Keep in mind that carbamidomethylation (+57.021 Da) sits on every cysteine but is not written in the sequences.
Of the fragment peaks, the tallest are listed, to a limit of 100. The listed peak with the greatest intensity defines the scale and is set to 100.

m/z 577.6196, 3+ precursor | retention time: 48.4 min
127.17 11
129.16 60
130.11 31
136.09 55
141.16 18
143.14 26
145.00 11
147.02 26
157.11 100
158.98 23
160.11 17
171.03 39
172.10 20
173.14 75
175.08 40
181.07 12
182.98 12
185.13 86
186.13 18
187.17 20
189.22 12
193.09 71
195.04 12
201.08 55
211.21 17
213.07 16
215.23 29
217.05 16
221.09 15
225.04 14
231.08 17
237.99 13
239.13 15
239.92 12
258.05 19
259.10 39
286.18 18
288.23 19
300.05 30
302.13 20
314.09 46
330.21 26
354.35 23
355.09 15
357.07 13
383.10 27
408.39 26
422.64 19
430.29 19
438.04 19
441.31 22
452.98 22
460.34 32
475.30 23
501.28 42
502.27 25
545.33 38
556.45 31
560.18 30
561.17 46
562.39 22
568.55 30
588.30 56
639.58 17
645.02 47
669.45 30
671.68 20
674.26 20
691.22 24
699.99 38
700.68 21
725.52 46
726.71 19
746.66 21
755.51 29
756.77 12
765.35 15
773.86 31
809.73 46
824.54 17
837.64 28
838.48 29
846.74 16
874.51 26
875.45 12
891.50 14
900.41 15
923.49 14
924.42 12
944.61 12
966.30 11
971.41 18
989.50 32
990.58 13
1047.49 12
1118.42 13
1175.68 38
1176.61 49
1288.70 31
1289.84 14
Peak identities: 147.02 is y1 +K; 545.33 is y4 +RLE; 674.26 is y5 +E; 874.51 is y7 +AE; 438.04 is y7^2+; 989.50 is y8 +D; 1175.68 is y10 +GE; 588.30 is y10^2+; 1288.70 is y11 +L; 645.02 is y11^2+; 773.86 is y13^2+ +EE; 809.73 is y14^2+ +A; 185.13 is b2 +LA; 314.09 is b3 +E; 556.45 is b5 +EL; 129.16 is y1-H2O; 157.11 is a2; 286.18 is a3; 875.45 is y7 isotope; 990.58 is y8 isotope; 1289.84 is y11 isotope
Hits:
#1 LAEELGEDAEERLEK, firm
Calculated mass: 1729.8370 Da; Precursor mass error: -0.0 ppm; Share of listed intensity explained: 30%; Backbone bonds with an ion: 10 of 14; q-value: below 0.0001

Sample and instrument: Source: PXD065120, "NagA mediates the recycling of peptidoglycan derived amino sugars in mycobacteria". This one is from Mycolicibacterium smegmatis. Conditions of this sample: material: whole cells; medium: Middlebrook 7H9; time: mid-exponential phase (OD600 0.8); genotype: nagA deletion mutant. enzyme=trypsin. The instrument in this experiment was Orbitrap Fusion. Fragment m/z values are accurate only to about 0.5.